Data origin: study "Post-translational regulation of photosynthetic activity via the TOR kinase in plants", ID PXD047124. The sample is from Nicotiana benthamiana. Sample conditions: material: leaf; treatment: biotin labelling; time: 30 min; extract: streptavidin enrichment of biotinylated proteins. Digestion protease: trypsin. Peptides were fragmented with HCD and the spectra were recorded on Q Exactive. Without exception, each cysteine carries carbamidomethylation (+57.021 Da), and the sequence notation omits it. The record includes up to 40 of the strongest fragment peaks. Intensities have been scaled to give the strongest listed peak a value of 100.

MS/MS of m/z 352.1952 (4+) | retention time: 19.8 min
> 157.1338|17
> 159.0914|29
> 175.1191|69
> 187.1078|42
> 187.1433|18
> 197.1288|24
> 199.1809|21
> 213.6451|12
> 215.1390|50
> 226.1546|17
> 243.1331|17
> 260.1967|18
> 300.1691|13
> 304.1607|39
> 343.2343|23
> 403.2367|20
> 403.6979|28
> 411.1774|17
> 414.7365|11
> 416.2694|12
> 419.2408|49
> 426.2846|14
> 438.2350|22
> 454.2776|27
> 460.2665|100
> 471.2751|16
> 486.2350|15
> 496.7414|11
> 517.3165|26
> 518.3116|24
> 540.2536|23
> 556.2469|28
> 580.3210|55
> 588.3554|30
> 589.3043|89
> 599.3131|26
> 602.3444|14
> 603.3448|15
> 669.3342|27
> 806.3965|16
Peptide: IWDSVPKPQAHK
Estimated probability: 90%
Mods: none
Elemental formula: C65H100N18O17
Calculated monoisotopic mass: 1404.7514 Da
Precursor neutral mass: 1404.752 Da
Interpreted peaks: 159.09: imm. W; 300.17: b2; 403.24: y7++; 580.32: y5